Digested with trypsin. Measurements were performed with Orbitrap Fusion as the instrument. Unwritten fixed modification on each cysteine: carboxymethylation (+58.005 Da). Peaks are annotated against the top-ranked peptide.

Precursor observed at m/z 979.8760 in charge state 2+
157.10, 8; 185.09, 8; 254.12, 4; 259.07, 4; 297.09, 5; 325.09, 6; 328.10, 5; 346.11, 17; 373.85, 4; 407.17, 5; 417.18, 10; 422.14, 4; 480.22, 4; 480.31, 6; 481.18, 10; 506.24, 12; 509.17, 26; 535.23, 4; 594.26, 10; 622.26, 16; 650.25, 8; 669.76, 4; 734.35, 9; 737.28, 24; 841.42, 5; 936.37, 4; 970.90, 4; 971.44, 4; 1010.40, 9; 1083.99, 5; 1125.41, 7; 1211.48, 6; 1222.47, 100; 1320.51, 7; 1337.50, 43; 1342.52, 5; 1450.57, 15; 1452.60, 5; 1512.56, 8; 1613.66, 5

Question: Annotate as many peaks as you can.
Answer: 407.17 [y3+ +ACR]; 506.24 [y4+ +V]; 734.35 [y6+ +LD]; 1010.40 [y8+ +CD]; 1125.41 [y9+ +D]; 1222.47 [y10+ +P]; 1337.50 [y11+ +D]; 1450.57 [y12+ +I]; 1613.66 [y13+ +Y]; 936.37 [y15++ +PC]; 185.09 [b2+ +SP]; 346.11 [b3+ +C]; 509.17 [b4+ +Y]; 622.26 [b5+ +I]; 737.28 [b6+ +D]; 328.10 [b3-H2O+]; 157.10 [a2+]; 481.18 [a4+]; 594.26 [a5+]; 259.07 [internal PC]; 297.09 [internal CY-CO]; 325.09 [internal CY]; 422.14 [internal PCY]; 535.23 [internal PCYI]; 650.25 [internal PCYID]

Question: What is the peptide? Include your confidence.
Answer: SPCYIDPDCDLDVACR
Assignment confidence: 99%

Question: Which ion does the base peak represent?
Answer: Assignment for m/z 1222.47: y10+, i.e. the last 10 residues (PDCDLDVACR), charge 1+.